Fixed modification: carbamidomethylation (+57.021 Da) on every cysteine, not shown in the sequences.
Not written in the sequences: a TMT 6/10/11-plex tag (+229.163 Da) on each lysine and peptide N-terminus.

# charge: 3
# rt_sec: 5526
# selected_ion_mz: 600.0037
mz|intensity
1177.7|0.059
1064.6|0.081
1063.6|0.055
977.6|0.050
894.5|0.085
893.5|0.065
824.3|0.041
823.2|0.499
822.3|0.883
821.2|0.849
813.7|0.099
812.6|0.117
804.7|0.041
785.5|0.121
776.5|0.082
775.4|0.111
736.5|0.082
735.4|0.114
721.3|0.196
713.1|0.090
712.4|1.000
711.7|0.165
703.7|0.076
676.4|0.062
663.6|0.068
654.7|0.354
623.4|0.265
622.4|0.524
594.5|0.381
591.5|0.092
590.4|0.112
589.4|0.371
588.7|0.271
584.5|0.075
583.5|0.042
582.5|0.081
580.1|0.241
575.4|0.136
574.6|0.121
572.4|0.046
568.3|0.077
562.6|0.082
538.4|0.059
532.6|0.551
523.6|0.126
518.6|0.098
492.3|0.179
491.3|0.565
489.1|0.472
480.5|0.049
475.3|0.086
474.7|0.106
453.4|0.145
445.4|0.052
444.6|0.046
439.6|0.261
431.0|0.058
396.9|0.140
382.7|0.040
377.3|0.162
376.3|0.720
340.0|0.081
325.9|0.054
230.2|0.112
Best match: YRENIASLMDK
Reliability: very strong
Next best: none found
Elemental formula: C73[13C]8H134N18[15N]2O23S; Calculated monoisotopic mass: 1796.9860 Da; Intensity explained: 50%; Backbone bonds with an ion: 8 of 10; From protein: Serine/threonine-protein kinase VRK1 (VRK1, Q99986); Neutral mass: 1796.989 Da; Order not shown by the fragments: Y1-E3
Marked peaks:
  822.3 y5
  376.3 y1
  491.3 y2
  532.6 b7^2
  622.4 y3
  823.2 y5 13C
  489.1 b6^2
  654.7 b9^2
  588.7 b8^2
  623.4 y3 13C
  492.3 y2 13C
  711.7 b10^2
  377.3 y1 13C
  453.4 b5^2
  396.9 b4^2
  735.4 y4
  775.4 b4-NH3
  340.0 b3^2
  893.5 y6
  1063.6 b7

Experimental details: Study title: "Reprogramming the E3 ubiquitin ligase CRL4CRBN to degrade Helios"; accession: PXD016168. Sample: Homo sapiens. Sample details: run type: fraction series; strain: Jurkat; material: cells; health: T-cell acute lymphoblastic leukemia cell line; time: 4 hours; tmt channels: vehicle (DMSO) x3, ALV1 1 µM, ALV2 1 µM; fraction: 9. The proteins had been digested by trypsin. For these measurements the instrument was Orbitrap Fusion Lumos and fragmentation was done by CID. Fragments were measured at unit resolution, so match them within 0.5 m/z.